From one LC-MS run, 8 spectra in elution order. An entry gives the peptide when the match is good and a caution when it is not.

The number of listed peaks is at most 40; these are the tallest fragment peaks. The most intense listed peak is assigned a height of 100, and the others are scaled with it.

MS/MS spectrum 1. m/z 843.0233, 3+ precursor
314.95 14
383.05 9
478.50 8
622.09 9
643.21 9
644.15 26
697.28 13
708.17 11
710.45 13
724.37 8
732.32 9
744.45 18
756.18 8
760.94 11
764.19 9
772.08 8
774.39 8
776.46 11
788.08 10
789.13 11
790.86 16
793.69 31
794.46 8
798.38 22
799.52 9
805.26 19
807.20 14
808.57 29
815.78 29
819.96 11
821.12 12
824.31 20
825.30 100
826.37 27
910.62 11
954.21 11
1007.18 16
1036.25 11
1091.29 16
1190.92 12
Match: SGENEAQKEDSEDTGELSESQ[+0.9840]EK [35%]; else SGENEAQKEDSEDTGELSESQEK picked at isotope +1 [30%]
A deamidated peptide is hard to tell from a heavier isotope of the unmodified one.
Fragment annotation (best match):
708.17: y6
821.12: y7
1007.18: y9
710.45: b13++
760.94: b14++
789.13: b15++
910.62: b17++
954.21: b18++
1190.92: b22++
1091.29: y10-NH3

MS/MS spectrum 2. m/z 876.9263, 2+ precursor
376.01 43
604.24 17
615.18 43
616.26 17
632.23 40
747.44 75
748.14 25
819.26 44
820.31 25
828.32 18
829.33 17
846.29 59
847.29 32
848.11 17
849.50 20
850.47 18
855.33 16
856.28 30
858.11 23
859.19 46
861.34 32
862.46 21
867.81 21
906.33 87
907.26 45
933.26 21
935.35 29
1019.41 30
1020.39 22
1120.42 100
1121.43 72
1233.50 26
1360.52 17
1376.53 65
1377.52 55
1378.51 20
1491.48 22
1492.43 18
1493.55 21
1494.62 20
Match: SGNPYITLSSQDIN[+0.9840]NK picked at isotope +1 [85%]
Chemical formula: C74H118N20O29; Backbone bonds with an ion: 9 of 15; Order not fixed by the main ion series: S1-N3, P4-Y5, Q11-I13, N15-K16
Fragment annotation:
376.01: y3
819.26: y7
906.33: y8
1019.41: y9
1120.42: y10
1233.50: y11
1493.55: y13
747.44: y13++
632.23: b6
846.29: b8
933.26: b9
1020.39: b10
1376.53: b13
1491.48: b14
615.18: b6-NH3
828.32: b8-H2O
604.24: y5 or a6
616.26: b6-NH3 isotope
820.31: y7 isotope
847.29: b8 isotope
907.26: y8 isotope
1121.43: y10 isotope
1377.52: b13 isotope
1492.43: b14 isotope
1494.62: y13 isotope

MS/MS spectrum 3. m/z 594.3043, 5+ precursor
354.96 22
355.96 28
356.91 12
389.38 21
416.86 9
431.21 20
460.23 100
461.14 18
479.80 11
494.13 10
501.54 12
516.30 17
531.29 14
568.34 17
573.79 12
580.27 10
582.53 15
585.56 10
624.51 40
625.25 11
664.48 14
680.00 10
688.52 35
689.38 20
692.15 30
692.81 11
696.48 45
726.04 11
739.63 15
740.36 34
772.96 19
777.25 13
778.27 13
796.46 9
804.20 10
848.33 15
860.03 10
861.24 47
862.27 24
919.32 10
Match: KALQEAHQQ[+0.9840]TLDDLQAEEDKVNTLTK [15%]; else KALQEAHQ[+0.9840]QTLDDLQAEEDKVNTLTK [15%]; else KALQ[+0.9840]EAHQQTLDDLQAEEDKVNTLTK [10%]; else KALQEAHQQTLDDLQAEEDKVN[+0.9840]TLTK [5%]
Same sequence; the site is what is uncertain.
Fragment annotation (best match):
460.23: y8++
624.51: y11++
860.03: y15++
740.36: b13++
861.24: b15++

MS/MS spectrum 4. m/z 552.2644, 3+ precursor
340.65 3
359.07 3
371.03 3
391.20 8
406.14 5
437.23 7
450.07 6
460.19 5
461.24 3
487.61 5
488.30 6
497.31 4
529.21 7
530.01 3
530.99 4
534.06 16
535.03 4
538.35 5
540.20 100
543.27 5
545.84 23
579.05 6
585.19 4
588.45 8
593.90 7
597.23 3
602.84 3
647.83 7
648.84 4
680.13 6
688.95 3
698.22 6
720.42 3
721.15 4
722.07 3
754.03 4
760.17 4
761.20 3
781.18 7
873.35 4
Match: QFLEELLTTQ[+0.9840]C[+57.0215]DR picked at isotope +1 [90%]
Chemical formula: C70H112N18O26S; Backbone bonds with an ion: 4 of 12; Order not fixed by the main ion series: Q1-L7, C11-R13
Fragment annotation:
450.07: y3
579.05: y4
680.13: y5
781.18: y6
391.20: y6++
873.35: b7
545.84: parent-H2O+++

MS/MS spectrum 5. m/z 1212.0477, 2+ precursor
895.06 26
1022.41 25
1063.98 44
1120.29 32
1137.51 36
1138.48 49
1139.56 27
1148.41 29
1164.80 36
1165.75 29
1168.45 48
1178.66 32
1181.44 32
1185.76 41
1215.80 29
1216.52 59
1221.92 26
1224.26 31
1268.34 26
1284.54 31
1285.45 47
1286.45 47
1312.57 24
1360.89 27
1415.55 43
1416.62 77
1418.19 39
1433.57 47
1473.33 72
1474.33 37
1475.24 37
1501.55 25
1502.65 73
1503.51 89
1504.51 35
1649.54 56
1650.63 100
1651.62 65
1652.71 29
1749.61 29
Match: AGAEGSSNVFSMFDQTQIQ[+0.9840]EFK picked at isotope +1 [40%]; else AGAEGSSNVFSMFDQ[+0.9840]TQIQEFK picked at isotope +1 [35%]
Fragment annotation (best match):
1022.41: y8
1137.51: y9
1284.54: y10
1415.55: y11
1502.65: y12
1649.54: y13
1138.48: b12
1285.45: b13
1139.56: b12 isotope
1286.45: b13 isotope

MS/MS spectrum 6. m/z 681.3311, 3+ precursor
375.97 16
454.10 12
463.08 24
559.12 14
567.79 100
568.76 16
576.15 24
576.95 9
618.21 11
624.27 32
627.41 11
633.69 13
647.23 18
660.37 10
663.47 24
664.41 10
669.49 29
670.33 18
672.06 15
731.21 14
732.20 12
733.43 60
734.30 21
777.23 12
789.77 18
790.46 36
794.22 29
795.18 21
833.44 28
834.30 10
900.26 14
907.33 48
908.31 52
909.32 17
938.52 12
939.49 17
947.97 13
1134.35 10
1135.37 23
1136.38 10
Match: IEFEQFLPMMQAISN[+0.9840]NK picked at isotope +1 [90%]
Chemical formula: C91H141N21O28S2; Backbone bonds with an ion: 10 of 16; Order not fixed by the main ion series: I1-E2, F3-F6, P8-M9, N15-N16
Fragment annotation:
375.97: y3
463.08: y4
576.15: y5
647.23: y6
1134.35: y10
567.79: y10++
624.27: y11++
900.26: y15++
794.22: b6
907.33: b7
1135.37: b9
633.69: b10++
733.43: b12++
789.77: b13++
833.44: b14++
947.97: b16++
777.23: b6-NH3
454.10: y8++ or b7++
1136.38: b9 isotope

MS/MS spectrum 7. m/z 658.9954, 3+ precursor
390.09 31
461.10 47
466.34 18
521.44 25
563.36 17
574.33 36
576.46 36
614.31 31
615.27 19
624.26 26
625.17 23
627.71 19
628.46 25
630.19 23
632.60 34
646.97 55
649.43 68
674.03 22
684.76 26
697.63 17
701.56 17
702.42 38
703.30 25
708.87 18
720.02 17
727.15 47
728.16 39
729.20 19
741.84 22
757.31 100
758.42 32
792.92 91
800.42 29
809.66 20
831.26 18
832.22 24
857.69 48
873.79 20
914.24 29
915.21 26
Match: N[+0.9840]LQQEISDLTEQIAEGGK picked at isotope +1 [90%]
Chemical formula: C82H136N22O34; Backbone bonds with an ion: 10 of 17; Order not fixed by the main ion series: N1-L2, Q4-E5, S7-T10, G16-K18
Fragment annotation:
390.09: y4
461.10: y5
574.33: y6
702.42: y7
831.26: y8
624.26: y12++
809.66: y15++
873.79: y16++
614.31: b5
727.15: b6
757.31: b13++
792.92: b14++
857.69: b15++
563.36: b10-H2O++
627.71: b11-H2O++

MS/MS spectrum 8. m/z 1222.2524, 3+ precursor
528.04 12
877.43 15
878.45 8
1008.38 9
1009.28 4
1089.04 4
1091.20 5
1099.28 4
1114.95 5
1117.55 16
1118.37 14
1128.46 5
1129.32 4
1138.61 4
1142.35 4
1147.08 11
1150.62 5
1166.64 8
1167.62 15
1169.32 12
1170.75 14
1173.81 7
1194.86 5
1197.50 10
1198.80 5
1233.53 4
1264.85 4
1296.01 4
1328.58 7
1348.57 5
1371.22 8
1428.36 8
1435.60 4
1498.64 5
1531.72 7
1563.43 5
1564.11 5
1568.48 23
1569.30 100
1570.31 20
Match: AEEVVPPAMYQFSQYVC[+57.0215]QQTGLEMPQ[+0.9840]LPTPPK [30%]; else AEEVVPPAMYQFSQYVC[+57.0215]QQTGLEMPQLPTPPK picked at isotope +1 [5%]
Fragment annotation (best match):
1138.61: y10
1371.22: y23++
1569.30: y27++
528.04: b5
1128.46: b19++
1328.58: b23++
1233.53: y11-H2O
1197.50: b11-H2O

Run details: Proteolysis: trypsin. The data were collected using CID fragmentation. Fragment tolerance: 0.5 m/z.